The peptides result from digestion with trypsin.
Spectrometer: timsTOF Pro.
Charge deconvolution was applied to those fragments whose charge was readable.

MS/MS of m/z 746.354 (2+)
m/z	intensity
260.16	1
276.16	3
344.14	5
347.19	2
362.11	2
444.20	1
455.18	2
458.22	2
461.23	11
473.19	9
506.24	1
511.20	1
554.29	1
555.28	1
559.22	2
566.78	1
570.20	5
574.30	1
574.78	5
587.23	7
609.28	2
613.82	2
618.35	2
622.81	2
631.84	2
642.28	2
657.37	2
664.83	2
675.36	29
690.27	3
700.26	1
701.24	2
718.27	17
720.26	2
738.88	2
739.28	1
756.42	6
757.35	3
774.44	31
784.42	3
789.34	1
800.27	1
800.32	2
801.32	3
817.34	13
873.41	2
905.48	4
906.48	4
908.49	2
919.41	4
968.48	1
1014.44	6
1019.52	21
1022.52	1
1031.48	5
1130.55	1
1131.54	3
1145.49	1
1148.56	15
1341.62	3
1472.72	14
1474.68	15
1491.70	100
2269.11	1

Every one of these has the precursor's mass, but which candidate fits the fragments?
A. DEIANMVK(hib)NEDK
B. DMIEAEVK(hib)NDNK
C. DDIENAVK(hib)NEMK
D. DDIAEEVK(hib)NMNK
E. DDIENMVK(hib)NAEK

(E)

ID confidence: good
Peak assignments:
276.16 → y2
347.19 → y3
461.23 → y4
675.36 → y5
774.44 → y6
905.48 → y7
1019.52 → y8
1148.56 → y9
574.78 → y9^2
344.14 → b3
473.19 → b4
587.23 → b5
718.27 → b6
817.34 → b7
1031.48 → b8
444.20 → y4-NH3
657.37 → y5-H2O
756.42 → y6-H2O
1130.55 → y9-H2O
1131.54 → y9-NH3
622.81 → y10-NH3^2
455.18 → b4-H2O
570.20 → b5-NH3
700.26 → b6-H2O
701.24 → b6-NH3
800.32 → b7-NH3
1014.44 → b8-NH3
690.27 → a6
789.34 → a7
1491.70 → precursor